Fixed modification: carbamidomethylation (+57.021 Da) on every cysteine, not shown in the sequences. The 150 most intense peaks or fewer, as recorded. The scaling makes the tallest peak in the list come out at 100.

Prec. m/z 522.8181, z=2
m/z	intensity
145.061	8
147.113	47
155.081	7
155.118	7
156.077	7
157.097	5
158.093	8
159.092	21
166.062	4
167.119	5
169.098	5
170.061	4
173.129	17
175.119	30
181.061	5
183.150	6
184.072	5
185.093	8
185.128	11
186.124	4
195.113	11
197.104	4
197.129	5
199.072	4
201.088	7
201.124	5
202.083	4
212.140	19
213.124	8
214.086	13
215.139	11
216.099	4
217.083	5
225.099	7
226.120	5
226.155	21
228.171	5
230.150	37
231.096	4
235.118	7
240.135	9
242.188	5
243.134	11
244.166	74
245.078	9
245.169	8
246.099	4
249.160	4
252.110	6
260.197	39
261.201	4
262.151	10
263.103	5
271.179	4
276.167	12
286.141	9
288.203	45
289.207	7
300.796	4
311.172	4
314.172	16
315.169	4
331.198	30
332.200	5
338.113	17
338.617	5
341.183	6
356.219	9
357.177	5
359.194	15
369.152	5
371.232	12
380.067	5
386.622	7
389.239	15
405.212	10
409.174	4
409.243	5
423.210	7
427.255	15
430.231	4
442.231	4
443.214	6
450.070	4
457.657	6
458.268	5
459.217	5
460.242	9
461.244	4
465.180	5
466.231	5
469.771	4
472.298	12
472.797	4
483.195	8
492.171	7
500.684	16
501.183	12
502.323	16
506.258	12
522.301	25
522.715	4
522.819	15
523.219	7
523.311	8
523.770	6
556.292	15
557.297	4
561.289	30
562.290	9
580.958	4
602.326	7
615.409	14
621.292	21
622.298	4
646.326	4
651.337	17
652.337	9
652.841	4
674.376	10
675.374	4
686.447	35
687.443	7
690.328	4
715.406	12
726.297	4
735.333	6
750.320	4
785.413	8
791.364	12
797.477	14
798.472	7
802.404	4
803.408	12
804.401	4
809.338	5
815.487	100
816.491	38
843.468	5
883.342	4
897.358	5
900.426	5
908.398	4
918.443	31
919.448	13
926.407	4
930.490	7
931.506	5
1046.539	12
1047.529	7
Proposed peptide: TKEALLELK
Assignment confidence: very strong, 99%
Molecular formula: C47H85N11O15
Mass error: -1.0 ppm
Share of listed intensity explained: 33%
Source protein: L-gulonolactone oxidase (Gulo, P10867)
Residues: 316-324
Peak labels: 147.11 -> y1 | 212.14 -> b2-H2O | 213.12 -> b2-NH3 | 230.15 -> b2 | 242.19 -> y2-H2O | 260.20 -> y2 | 261.20 -> y2 isotope | 314.17 -> int EAL | 331.20 -> a3 | 332.20 -> a3 isotope | 341.18 -> b3-H2O | 356.22 -> int LLE | 359.19 -> b3 | 371.23 -> y3-H2O | 389.24 -> y3 | 427.26 -> int EALL | 430.23 -> b4 | 472.30 -> y8++ | 472.80 -> y8++ isotope | 502.32 -> y4 | 522.82 -> precursor++ | 615.41 -> y5 | 686.45 -> y6 | 797.48 -> y7-H2O | 815.49 -> y7 | 816.49 -> y7 isotope
Probable co-eluting peptide: GGSGSHNWGTVKDELTESPK, 4+, precursor 522.25. Ions: 202.08 -> b3 | 244.17 -> y2 | 460.24 -> y4 | 483.20 -> b6 | 561.29 -> y5 | 674.38 -> y6 | 918.44 -> y8 | 1046.54 -> y9

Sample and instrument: The biological material was derived from Rattus norvegicus. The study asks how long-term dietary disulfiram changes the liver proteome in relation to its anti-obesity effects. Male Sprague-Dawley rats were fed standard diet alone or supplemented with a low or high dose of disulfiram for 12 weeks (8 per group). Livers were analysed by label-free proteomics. Liver homogenized in sodium deoxycholate buffer, reduced/alkylated (TCEP, chloroacetamide), trypsin digested, SDB-RPS StageTip cleanup; nanoLC C18 120 min gradient, Q Exactive HF-X DDA top20 HCD positive mode; MaxQuant LFQ. Sample details: strain: Sprague-Dawley; material: liver; treatment: none (standard diet alone); dose: 0 mg/kg body weight; medium: standard diet; time: 12 weeks. The peptides come from proteins digested with trypsin. The data were collected using HCD fragmentation.